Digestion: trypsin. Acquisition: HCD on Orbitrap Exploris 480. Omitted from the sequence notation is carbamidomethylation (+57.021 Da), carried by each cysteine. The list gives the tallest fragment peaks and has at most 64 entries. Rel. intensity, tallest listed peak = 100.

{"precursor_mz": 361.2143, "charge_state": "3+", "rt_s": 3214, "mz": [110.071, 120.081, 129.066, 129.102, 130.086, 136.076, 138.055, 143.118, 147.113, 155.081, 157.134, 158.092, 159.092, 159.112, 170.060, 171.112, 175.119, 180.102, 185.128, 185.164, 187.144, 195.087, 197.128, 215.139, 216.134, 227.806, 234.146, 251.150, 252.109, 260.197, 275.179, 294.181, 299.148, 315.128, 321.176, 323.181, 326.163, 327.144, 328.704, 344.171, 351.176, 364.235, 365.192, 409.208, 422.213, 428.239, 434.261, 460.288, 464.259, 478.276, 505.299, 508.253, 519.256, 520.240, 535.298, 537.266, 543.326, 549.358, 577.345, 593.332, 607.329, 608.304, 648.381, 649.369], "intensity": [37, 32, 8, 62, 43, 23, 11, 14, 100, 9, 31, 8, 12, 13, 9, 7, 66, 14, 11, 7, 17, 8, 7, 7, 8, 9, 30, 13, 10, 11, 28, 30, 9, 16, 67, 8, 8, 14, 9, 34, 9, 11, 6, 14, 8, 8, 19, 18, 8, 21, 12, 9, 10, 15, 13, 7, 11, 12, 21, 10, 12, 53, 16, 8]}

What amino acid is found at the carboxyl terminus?
K = lysine.

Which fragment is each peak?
{"y1": 147.113, "y2": 234.146, "y3": 321.176, "y4": 434.261, "y5": 505.299, "y9^2": 428.239, "b3": 364.235, "b5": 478.276, "b6": 577.345, "b7": 648.381, "y1-18": 129.102, "y1-17": 130.086, "y2-18": 216.134, "int. HGG": 252.109, "int. HGGV": 351.176, "int. LHGG": 365.192, "imm. H": 110.071}

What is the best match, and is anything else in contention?
1. LLHGGVAISSK [90%]